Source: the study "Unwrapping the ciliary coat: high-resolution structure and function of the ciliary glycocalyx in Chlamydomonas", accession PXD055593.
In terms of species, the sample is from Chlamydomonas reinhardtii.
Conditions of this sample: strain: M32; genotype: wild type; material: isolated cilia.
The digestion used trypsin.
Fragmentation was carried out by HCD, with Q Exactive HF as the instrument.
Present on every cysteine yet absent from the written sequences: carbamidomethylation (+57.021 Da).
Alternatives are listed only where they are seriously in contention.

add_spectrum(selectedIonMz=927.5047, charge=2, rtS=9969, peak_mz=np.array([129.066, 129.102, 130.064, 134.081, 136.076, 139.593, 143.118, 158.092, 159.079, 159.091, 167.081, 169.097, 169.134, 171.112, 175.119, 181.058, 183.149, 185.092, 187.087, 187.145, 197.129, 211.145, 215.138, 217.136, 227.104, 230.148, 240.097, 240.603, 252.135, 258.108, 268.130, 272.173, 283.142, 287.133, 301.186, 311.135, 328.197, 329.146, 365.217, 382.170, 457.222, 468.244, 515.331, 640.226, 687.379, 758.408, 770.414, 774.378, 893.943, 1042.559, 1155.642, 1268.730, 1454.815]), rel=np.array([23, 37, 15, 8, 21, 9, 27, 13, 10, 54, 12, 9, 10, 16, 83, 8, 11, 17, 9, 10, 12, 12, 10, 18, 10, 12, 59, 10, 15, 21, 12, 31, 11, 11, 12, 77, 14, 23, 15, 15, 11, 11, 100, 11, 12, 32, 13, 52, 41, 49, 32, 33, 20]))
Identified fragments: 175.119 = y1; 515.331 = y5; 687.379 = y7; 758.408 = y8; 1042.559 = y11; 1155.642 = y12; 1268.730 = y13; 1454.815 = y14; 258.108 = b2; 329.146 = b3; 158.092 = y1-17; 328.197 = y3-17; 240.097 = b2-18; 311.135 = b3-18; 382.170 = b4-18; 129.066 = int AG; 143.118 = int LG-28; 171.112 = int LG; 457.222 = int QAAW; 159.091 = imm W
Candidates:
1) EQAAWLLGNIAGDGIGLR | 99%
PTMs: none
Calculated mass: 1852.9795 Da
Precursor error: +8.2 ppm
Intensity explained: 59%
Backbone bonds with an ion: 10 of 17
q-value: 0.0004
Source protein: Importin subunit alpha (CHLRE_04g224650v5, A0A2K3DUH7)
Taxon: Chlamydomonas reinhardtii